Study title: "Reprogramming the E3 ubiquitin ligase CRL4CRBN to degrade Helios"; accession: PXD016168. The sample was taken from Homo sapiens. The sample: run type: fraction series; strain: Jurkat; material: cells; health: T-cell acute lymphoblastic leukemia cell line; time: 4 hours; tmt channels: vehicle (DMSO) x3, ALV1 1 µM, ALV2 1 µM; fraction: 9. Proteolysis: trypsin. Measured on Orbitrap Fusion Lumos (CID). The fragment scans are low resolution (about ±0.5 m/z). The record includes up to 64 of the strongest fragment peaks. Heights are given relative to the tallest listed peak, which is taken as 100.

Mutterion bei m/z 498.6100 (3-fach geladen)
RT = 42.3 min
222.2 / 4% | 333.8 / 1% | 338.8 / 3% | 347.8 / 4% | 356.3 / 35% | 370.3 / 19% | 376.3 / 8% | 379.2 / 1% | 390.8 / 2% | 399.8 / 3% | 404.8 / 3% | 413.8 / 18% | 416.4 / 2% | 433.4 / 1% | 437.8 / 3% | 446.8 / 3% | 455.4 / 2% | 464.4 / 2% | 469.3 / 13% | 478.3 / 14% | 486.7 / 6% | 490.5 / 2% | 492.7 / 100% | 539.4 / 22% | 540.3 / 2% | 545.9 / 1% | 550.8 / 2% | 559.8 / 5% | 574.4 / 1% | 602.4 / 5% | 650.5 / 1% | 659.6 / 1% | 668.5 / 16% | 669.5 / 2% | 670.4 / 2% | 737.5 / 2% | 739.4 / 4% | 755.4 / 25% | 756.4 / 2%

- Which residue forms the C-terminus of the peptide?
  Lysine, written K.

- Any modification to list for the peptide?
  Yes, the peptide is modified: a TMT 6/10/11-plex tag on the N-terminus and a TMT 6/10/11-plex tag on K8.

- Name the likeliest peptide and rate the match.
  (+229.16)-VSWHSEYK(+229.16)
Certainty: high

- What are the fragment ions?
  370.3 [b4^2+], 376.3 [y1], 404.8 [b5-H2O^2+], 413.8 [b5^2+], 437.8 [y5-H2O^2+], 446.8 [y5^2+], 469.3 [b6-H2O^2+], 478.3 [b6^2+], 492.7 [precursor-H2O^3+], 539.4 [y2], 540.3 [y2 13C], 559.8 [b7^2+], 602.4 [b3], 668.5 [y3], 669.5 [y3 13C], 739.4 [b4], 755.4 [y4], 756.4 [y4 13C]

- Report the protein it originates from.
  RNA-binding motif protein, X-linked 2 (RBMX2, Q9Y388), residues 26 to 33.

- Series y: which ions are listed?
  y1, y2, y3, y4 and y5.

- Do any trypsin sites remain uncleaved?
  No site was missed.

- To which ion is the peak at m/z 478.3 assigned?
  m/z 478.3 represents b6^2+, namely the first 6 residues (VSWHSE), charge 2+.